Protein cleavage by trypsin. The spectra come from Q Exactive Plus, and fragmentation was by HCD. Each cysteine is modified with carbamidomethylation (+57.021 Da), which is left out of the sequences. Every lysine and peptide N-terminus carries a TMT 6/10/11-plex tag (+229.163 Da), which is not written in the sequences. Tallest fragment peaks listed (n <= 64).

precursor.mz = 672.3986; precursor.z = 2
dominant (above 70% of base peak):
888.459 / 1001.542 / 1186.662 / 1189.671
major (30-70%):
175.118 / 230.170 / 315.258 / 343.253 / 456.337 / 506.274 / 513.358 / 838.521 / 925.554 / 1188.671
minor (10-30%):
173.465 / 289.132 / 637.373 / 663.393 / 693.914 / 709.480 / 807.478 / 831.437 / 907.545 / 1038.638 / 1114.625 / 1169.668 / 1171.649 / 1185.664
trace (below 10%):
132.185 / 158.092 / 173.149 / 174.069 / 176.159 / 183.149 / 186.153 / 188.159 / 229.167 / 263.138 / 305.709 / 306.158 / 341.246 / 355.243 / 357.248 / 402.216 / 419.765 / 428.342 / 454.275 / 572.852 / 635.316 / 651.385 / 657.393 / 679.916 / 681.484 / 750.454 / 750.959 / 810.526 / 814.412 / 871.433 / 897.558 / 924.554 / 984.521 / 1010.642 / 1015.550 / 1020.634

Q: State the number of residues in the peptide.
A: 10 residues long.

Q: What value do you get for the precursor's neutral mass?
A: 1342.783 Da, found by subtracting 1.00728 from the m/z and multiplying the difference by 2.

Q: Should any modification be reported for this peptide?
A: The answer is no.

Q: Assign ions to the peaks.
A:
175.118 → y1 +R
306.158 → y2 +M
506.274 → y4 +SI
635.316 → y5 +E
831.437 → y7 +PV
888.459 → y8 +G
1001.542 → y9 +L
343.253 → b1 +L
456.337 → b2 +L
513.358 → b3 +G
709.480 → b5 +PV
838.521 → b6 +E
925.554 → b7 +S
1038.638 → b8 +I
1169.668 → b9 +M
158.092 → y1-NH3
289.132 → y2-NH3
402.216 → y3-NH3
814.412 → y7-NH3
871.433 → y8-NH3
984.521 → y9-NH3
907.545 → b7-H2O
1020.634 → b8-H2O
315.258 → a1
428.342 → a2
681.484 → a5
810.526 → a6
897.558 → a7
1010.642 → a8
663.393 → parent-H2O++
230.170 → whole tag

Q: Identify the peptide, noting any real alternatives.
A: LLGPVESIMR [near certain]

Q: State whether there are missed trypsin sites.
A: Missed sites: 0.

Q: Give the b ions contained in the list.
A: b1, b2, b3, b5, b6, b7, b8 and b9.

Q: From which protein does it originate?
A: cAMP-dependent protein kinase regulatory subunit (CTHT_0052350, G0SDM9, Chaetomium thermophilum), residues 363 to 372.